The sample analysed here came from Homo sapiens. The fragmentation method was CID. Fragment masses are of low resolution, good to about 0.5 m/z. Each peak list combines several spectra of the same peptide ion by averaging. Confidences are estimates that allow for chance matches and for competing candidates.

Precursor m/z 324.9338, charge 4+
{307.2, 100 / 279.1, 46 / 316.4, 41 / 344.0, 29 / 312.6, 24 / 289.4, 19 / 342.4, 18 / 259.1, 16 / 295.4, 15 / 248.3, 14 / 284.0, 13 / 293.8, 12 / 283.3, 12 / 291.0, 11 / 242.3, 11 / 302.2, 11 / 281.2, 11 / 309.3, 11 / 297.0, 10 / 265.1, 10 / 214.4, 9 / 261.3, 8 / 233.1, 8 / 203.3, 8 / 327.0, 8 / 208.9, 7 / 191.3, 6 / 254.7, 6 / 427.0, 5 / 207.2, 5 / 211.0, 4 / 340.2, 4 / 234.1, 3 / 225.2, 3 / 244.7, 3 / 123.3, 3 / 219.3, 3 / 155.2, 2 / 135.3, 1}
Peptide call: VFDVIIRC[+57.0215]FK
P(correct): 90%
Mods: carbamidomethylation on C8; Formula: C61H97N15O14S; Calculated monoisotopic mass: 1295.7060 Da; Backbone bonds with an ion: 0 of 9; Source protein: Histidine--tRNA ligase, cytoplasmic (HARS1, P12081); Residues: 76-85; Residues whose order the peaks leave open: V1-K10
Matched peaks: no assignments